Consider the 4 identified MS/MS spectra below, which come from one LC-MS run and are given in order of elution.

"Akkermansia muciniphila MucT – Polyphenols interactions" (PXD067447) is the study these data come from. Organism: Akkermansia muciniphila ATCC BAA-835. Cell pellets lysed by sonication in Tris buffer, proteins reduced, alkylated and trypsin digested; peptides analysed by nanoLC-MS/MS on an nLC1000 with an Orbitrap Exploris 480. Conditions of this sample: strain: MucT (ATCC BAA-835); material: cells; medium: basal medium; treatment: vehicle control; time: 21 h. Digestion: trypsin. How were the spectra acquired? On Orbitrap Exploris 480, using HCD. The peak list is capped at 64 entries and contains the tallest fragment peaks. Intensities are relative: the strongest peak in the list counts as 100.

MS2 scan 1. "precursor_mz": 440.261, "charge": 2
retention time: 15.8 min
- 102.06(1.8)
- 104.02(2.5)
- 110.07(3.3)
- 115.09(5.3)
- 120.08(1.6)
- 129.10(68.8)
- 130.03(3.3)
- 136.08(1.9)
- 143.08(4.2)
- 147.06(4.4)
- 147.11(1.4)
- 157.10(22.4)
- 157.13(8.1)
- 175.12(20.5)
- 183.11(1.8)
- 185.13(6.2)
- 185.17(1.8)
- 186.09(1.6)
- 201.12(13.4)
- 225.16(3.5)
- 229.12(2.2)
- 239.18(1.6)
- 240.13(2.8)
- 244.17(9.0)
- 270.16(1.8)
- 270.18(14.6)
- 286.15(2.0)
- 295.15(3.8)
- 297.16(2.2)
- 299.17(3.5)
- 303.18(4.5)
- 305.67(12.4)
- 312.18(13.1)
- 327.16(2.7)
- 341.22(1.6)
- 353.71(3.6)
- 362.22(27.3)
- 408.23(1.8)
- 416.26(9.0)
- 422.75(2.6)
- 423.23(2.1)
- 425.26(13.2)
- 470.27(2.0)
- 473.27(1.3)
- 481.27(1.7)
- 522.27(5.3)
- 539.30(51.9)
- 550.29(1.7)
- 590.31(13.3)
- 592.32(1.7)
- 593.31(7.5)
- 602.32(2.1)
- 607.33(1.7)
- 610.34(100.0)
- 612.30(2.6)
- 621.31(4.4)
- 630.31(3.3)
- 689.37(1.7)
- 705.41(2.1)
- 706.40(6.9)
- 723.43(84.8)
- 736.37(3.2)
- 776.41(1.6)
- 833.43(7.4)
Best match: GVLANLHR
ID confidence: 99%
Elemental formula: C38H66N14O10
Bond coverage: 6 of 7
Annotation:
- 102.06(1.8) = ?
- 104.02(2.5) = ?
- 110.07(3.3) = imm. H
- 115.09(5.3) = ?
- 120.08(1.6) = ?
- 129.10(68.8) = a2
- 130.03(3.3) = ?
- 136.08(1.9) = ?
- 143.08(4.2) = ?
- 147.06(4.4) = ?
- 147.11(1.4) = ?
- 157.10(22.4) = b2
- 157.13(8.1) = int(LA-CO)
- 175.12(20.5) = y1
- 183.11(1.8) = ?
- 185.13(6.2) = int(LA)
- 185.17(1.8) = ?
- 186.09(1.6) = int(AN)
- 201.12(13.4) = ?
- 225.16(3.5) = ?
- 229.12(2.2) = ?
- 239.18(1.6) = ?
- 240.13(2.8) = ?
- 244.17(9.0) = ?
- 270.16(1.8) = y4²⁺
- 270.18(14.6) = b3
- 286.15(2.0) = ?
- 295.15(3.8) = y2-NH3
- 297.16(2.2) = y5-NH3²⁺
- 299.17(3.5) = int(LAN)
- 303.18(4.5) = ?
- 305.67(12.4) = y5²⁺
- 312.18(13.1) = y2
- 327.16(2.7) = ?
- 341.22(1.6) = b4
- 353.71(3.6) = y6-NH3²⁺
- 362.22(27.3) = y6²⁺
- 408.23(1.8) = y3-NH3
- 416.26(9.0) = ?
- 422.75(2.6) = ?
- 423.23(2.1) = ?
- 425.26(13.2) = y3
- 470.27(2.0) = ?
- 473.27(1.3) = ?
- 481.27(1.7) = ?
- 522.27(5.3) = y4-NH3
- 539.30(51.9) = y4
- 550.29(1.7) = ?
- 590.31(13.3) = ?
- 592.32(1.7) = ?
- 593.31(7.5) = y5-NH3
- 602.32(2.1) = ?
- 607.33(1.7) = ?
- 610.34(100.0) = y5
- 612.30(2.6) = ?
- 621.31(4.4) = ?
- 630.31(3.3) = ?
- 689.37(1.7) = ?
- 705.41(2.1) = ?
- 706.40(6.9) = y6-NH3
- 723.43(84.8) = y6
- 736.37(3.2) = ?
- 776.41(1.6) = ?
- 833.43(7.4) = ?

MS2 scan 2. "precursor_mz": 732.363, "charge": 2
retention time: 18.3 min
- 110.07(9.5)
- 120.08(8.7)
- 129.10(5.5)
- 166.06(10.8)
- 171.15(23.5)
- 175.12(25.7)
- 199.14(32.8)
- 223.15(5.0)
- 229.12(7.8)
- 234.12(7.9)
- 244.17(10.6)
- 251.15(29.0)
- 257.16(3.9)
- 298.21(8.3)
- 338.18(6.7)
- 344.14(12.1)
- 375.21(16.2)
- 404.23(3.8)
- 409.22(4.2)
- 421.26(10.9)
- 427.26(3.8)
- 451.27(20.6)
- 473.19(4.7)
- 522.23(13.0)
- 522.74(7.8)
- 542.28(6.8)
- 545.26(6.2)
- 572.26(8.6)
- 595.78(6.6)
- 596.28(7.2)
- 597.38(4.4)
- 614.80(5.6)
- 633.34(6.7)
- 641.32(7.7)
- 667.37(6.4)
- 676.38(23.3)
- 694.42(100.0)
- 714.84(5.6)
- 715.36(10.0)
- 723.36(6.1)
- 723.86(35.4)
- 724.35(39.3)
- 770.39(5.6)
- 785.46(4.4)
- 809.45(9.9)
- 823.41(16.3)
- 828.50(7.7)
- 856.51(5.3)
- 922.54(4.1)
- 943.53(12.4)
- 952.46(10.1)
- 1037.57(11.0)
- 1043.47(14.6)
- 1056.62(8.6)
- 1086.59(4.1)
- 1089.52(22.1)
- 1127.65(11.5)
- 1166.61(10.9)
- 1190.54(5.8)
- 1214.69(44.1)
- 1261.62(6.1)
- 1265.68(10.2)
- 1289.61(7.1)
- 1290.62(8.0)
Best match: FARHEAMAEFVR
ID confidence: 99%
Elemental formula: C65H98N20O17S
Bond coverage: 6 of 11
Annotation:
- 110.07(9.5) = imm. H
- 120.08(8.7) = imm. F
- 129.10(5.5) = ?
- 166.06(10.8) = ?
- 171.15(23.5) = ?
- 175.12(25.7) = y1
- 199.14(32.8) = ?
- 223.15(5.0) = ?
- 229.12(7.8) = ?
- 234.12(7.9) = ?
- 244.17(10.6) = ?
- 251.15(29.0) = ?
- 257.16(3.9) = y2-NH3
- 298.21(8.3) = ?
- 338.18(6.7) = ?
- 344.14(12.1) = ?
- 375.21(16.2) = b3
- 404.23(3.8) = y3-NH3
- 409.22(4.2) = ?
- 421.26(10.9) = y3
- 427.26(3.8) = ?
- 451.27(20.6) = ?
- 473.19(4.7) = ?
- 522.23(13.0) = ?
- 522.74(7.8) = ?
- 542.28(6.8) = ?
- 545.26(6.2) = y9²⁺
- 572.26(8.6) = ?
- 595.78(6.6) = b10²⁺
- 596.28(7.2) = b10²⁺ M+1
- 597.38(4.4) = ?
- 614.80(5.6) = y10-NH3²⁺
- 633.34(6.7) = ?
- 641.32(7.7) = b5
- 667.37(6.4) = ?
- 676.38(23.3) = ?
- 694.42(100.0) = ?
- 714.84(5.6) = ?
- 715.36(10.0) = ?
- 723.36(6.1) = prec-H2O²⁺
- 723.86(35.4) = prec-NH3²⁺
- 724.35(39.3) = prec-NH3²⁺ M+1
- 770.39(5.6) = ?
- 785.46(4.4) = ?
- 809.45(9.9) = ?
- 823.41(16.3) = y7
- 828.50(7.7) = ?
- 856.51(5.3) = ?
- 922.54(4.1) = ?
- 943.53(12.4) = ?
- 952.46(10.1) = y8
- 1037.57(11.0) = ?
- 1043.47(14.6) = b9
- 1056.62(8.6) = ?
- 1086.59(4.1) = ?
- 1089.52(22.1) = y9
- 1127.65(11.5) = ?
- 1166.61(10.9) = ?
- 1190.54(5.8) = b10
- 1214.69(44.1) = ?
- 1261.62(6.1) = a11
- 1265.68(10.2) = ?
- 1289.61(7.1) = b11
- 1290.62(8.0) = b11 M+1
Looks chimeric with: IHSAIDALNAGVRK (2+), giving b2 251.15, b3 338.18, b4 409.22, y8 828.50, y9 943.53, y10 1056.62, y11 1127.65, y12 1214.69

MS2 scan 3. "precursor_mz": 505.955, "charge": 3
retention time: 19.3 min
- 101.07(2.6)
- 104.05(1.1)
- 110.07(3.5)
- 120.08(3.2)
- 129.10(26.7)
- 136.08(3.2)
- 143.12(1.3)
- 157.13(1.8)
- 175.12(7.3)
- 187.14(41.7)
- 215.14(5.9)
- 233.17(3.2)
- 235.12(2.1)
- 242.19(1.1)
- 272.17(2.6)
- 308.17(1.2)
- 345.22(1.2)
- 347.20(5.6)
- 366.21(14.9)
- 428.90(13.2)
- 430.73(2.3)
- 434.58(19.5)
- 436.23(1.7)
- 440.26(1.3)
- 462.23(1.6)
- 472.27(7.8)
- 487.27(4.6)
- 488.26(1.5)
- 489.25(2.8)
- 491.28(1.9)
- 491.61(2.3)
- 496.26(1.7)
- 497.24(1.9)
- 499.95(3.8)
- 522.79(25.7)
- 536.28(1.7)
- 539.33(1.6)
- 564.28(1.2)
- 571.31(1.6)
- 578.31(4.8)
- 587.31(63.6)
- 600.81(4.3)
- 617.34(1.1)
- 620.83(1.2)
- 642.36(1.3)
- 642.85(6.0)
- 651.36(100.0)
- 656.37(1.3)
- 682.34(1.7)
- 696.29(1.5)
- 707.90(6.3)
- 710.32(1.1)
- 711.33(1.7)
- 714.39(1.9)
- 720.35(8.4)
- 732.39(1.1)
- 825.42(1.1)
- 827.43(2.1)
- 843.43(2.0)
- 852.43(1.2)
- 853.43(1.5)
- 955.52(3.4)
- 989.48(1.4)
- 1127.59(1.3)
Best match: TLKEALELRDTAR
ID confidence: 99%
Elemental formula: C64H114N20O22
Bond coverage: 10 of 12
Annotation:
- 101.07(2.6) = ?
- 104.05(1.1) = ?
- 110.07(3.5) = ?
- 120.08(3.2) = ?
- 129.10(26.7) = ?
- 136.08(3.2) = ?
- 143.12(1.3) = ?
- 157.13(1.8) = ?
- 175.12(7.3) = y1
- 187.14(41.7) = a2
- 215.14(5.9) = b2
- 233.17(3.2) = ?
- 235.12(2.1) = ?
- 242.19(1.1) = int(LK)
- 272.17(2.6) = ?
- 308.17(1.2) = ?
- 345.22(1.2) = ?
- 347.20(5.6) = y3
- 366.21(14.9) = y6²⁺
- 428.90(13.2) = ?
- 430.73(2.3) = y7²⁺
- 434.58(19.5) = y11³⁺
- 436.23(1.7) = ?
- 440.26(1.3) = ?
- 462.23(1.6) = y4
- 472.27(7.8) = b4
- 487.27(4.6) = y8²⁺
- 488.26(1.5) = ?
- 489.25(2.8) = ?
- 491.28(1.9) = ?
- 491.61(2.3) = ?
- 496.26(1.7) = ?
- 497.24(1.9) = ?
- 499.95(3.8) = prec-H2O³⁺
- 522.79(25.7) = y9²⁺
- 536.28(1.7) = ?
- 539.33(1.6) = ?
- 564.28(1.2) = ?
- 571.31(1.6) = ?
- 578.31(4.8) = y10-H2O²⁺
- 587.31(63.6) = y10²⁺
- 600.81(4.3) = ?
- 617.34(1.1) = ?
- 620.83(1.2) = ?
- 642.36(1.3) = y11-H2O²⁺
- 642.85(6.0) = y11-NH3²⁺
- 651.36(100.0) = y11²⁺
- 656.37(1.3) = ?
- 682.34(1.7) = ?
- 696.29(1.5) = ?
- 707.90(6.3) = y12²⁺
- 710.32(1.1) = ?
- 711.33(1.7) = ?
- 714.39(1.9) = y6-NH3
- 720.35(8.4) = ?
- 732.39(1.1) = ?
- 825.42(1.1) = ?
- 827.43(2.1) = ?
- 843.43(2.0) = y7-NH3
- 852.43(1.2) = ?
- 853.43(1.5) = ?
- 955.52(3.4) = ?
- 989.48(1.4) = ?
- 1127.59(1.3) = ?
Looks chimeric with: HGIPMCGVPHHSAEGYIGR (4+), giving b3 308.17, y3 345.22, b7 696.29, y9 989.48

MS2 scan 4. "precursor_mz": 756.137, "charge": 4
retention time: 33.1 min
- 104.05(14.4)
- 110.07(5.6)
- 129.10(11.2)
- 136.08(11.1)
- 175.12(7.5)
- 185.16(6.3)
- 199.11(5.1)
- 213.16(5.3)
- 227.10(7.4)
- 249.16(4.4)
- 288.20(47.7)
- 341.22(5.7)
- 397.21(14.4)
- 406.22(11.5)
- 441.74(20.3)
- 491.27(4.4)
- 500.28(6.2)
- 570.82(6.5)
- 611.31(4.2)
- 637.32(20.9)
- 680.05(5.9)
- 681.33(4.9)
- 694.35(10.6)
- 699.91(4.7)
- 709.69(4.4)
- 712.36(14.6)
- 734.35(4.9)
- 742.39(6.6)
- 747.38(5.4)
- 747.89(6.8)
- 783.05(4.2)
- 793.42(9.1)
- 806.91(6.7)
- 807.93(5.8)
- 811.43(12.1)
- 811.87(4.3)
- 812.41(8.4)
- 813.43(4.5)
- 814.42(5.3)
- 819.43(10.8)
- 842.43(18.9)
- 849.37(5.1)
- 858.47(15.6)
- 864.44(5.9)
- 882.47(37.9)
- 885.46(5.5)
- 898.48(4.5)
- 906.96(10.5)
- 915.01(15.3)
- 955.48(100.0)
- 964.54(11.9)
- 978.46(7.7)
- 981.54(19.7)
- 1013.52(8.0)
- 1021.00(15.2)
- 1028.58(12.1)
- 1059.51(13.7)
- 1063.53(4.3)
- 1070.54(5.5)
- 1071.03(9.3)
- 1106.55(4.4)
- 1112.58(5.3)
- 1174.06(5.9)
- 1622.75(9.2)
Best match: IHTSTATVAVMPEAEEVDIEIRPEDLR
ID confidence: 98%
Elemental formula: C129H213N35O46S
Bond coverage: 13 of 26
Annotation:
- 104.05(14.4) = imm. M
- 110.07(5.6) = imm. H
- 129.10(11.2) = ?
- 136.08(11.1) = ?
- 175.12(7.5) = y1
- 185.16(6.3) = ?
- 199.11(5.1) = int(PE-CO)
- 213.16(5.3) = ?
- 227.10(7.4) = int(PE)
- 249.16(4.4) = ?
- 288.20(47.7) = y2
- 341.22(5.7) = ?
- 397.21(14.4) = b8-H2O²⁺
- 406.22(11.5) = b8²⁺
- 441.74(20.3) = b9²⁺
- 491.27(4.4) = b10²⁺
- 500.28(6.2) = ?
- 570.82(6.5) = y9²⁺
- 611.31(4.2) = b6
- 637.32(20.9) = y16³⁺
- 680.05(5.9) = ?
- 681.33(4.9) = ?
- 694.35(10.6) = b7-H2O
- 699.91(4.7) = ?
- 709.69(4.4) = ?
- 712.36(14.6) = b7
- 734.35(4.9) = ?
- 742.39(6.6) = y12²⁺
- 747.38(5.4) = ?
- 747.89(6.8) = ?
- 783.05(4.2) = ?
- 793.42(9.1) = b8-H2O
- 806.91(6.7) = y13²⁺
- 807.93(5.8) = ?
- 811.43(12.1) = b8
- 811.87(4.3) = ?
- 812.41(8.4) = ?
- 813.43(4.5) = ?
- 814.42(5.3) = ?
- 819.43(10.8) = ?
- 842.43(18.9) = y14²⁺
- 849.37(5.1) = ?
- 858.47(15.6) = ?
- 864.44(5.9) = ?
- 882.47(37.9) = b9
- 885.46(5.5) = ?
- 898.48(4.5) = ?
- 906.96(10.5) = y15²⁺
- 915.01(15.3) = ?
- 955.48(100.0) = y16²⁺
- 964.54(11.9) = ?
- 978.46(7.7) = ?
- 981.54(19.7) = b10
- 1013.52(8.0) = ?
- 1021.00(15.2) = y17²⁺
- 1028.58(12.1) = ?
- 1059.51(13.7) = ?
- 1063.53(4.3) = ?
- 1070.54(5.5) = y18²⁺
- 1071.03(9.3) = ?
- 1106.55(4.4) = ?
- 1112.58(5.3) = b11
- 1174.06(5.9) = ?
- 1622.75(9.2) = ?